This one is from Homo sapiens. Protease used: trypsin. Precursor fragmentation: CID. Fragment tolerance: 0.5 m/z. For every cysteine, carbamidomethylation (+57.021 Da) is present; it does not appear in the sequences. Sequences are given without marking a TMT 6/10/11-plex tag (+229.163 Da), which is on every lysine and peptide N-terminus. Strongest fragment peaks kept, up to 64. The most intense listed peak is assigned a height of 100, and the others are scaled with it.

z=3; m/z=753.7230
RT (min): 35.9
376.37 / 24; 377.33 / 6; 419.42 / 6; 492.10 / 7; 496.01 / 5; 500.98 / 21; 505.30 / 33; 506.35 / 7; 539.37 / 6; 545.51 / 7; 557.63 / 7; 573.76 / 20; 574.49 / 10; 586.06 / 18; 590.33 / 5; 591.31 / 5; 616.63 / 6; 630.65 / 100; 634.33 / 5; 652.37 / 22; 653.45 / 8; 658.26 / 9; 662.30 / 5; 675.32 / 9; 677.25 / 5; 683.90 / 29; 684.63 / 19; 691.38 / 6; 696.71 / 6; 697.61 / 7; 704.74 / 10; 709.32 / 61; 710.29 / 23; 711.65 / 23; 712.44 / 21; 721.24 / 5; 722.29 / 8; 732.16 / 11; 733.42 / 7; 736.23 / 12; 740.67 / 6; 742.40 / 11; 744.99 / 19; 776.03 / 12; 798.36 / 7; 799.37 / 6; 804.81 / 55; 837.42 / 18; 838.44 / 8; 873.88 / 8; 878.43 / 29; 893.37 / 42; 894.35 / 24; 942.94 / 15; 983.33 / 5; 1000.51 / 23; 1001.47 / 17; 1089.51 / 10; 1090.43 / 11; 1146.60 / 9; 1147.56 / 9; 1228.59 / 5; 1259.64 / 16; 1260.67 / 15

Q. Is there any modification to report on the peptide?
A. No, none.

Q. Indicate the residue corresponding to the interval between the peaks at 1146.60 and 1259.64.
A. Between the peaks lies a gap of 113.04, matching leucine or isoleucine (L/I), for which the residue mass is 113.08.

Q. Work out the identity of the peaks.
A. 376.37: y1, 377.33: y1 isotope, 419.42: y5^2+, 500.98: y6^2+, 505.30: y2, 506.35: y2 isotope, 573.76: b10^2+, 586.06: y8^2+, 590.33: b4, 630.65: b11^2+, 634.33: y3-H2O, 652.37: y3, 653.45: y3 isotope, 677.25: b5, 683.90: y10^2+, 691.38: y4-H2O, 709.32: y4, 710.29: y4 isotope, 776.03: b13^2+, 804.81: b14^2+, 837.42: y5, 838.44: y5 isotope, 893.37: b7, 894.35: b7 isotope, 942.94: b16^2+, 1000.51: y6, 1001.47: y6 isotope, 1089.51: b9, 1146.60: b10, 1259.64: b11, 1260.67: b11 isotope

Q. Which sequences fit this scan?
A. SDSASSEPVGIYQGFEK, probability 0.99

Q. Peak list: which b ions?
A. b4, b5, b7, b9, b10, b11, b13, b14 and b16.

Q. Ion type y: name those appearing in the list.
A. y1, y2, y3, y4, y5, y6, y8 and y10.

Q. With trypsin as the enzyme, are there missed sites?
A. It has none.

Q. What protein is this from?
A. Protein kinase C delta type (PRKCD, Q05655), residues 302 to 318.